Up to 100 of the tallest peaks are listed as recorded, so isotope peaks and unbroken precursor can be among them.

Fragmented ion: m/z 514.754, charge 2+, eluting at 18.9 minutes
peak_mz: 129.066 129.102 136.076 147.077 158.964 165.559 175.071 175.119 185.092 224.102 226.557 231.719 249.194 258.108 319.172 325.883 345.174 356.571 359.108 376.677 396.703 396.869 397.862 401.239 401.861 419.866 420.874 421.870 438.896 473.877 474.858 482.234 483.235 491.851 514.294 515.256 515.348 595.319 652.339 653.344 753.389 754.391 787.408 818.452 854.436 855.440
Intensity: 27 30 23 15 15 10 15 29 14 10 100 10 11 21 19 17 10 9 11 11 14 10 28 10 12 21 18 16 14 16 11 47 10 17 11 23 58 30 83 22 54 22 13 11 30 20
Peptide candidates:
1) SSTTGLYGSR - 99%
Mods: none | Monoisotopic mass: 1027.4934 Da | Intensity explained: 43% | Bond coverage: 7 of 9 | From protein: Nuclear protein localization protein 4 (FOMPIDRAFT_1028149, S8G259) | Residues: 370-379 | Observed mass: 1027.493 Da
Labelled peaks:
immonium Y	136.08
a2	147.08
b2	175.07
y1	175.12
b3-18	258.11
y3	319.17
y4	482.23
y4 iso1	483.24
y5	595.32
y6	652.34
y6 iso1	653.34
y7	753.39
y7 iso1	754.39
y8	854.44
y8 iso1	855.44

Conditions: Biological source: Fomitopsis pinicola. The enzyme used for digestion was trypsin. Data were collected on Orbitrap Exploris 480.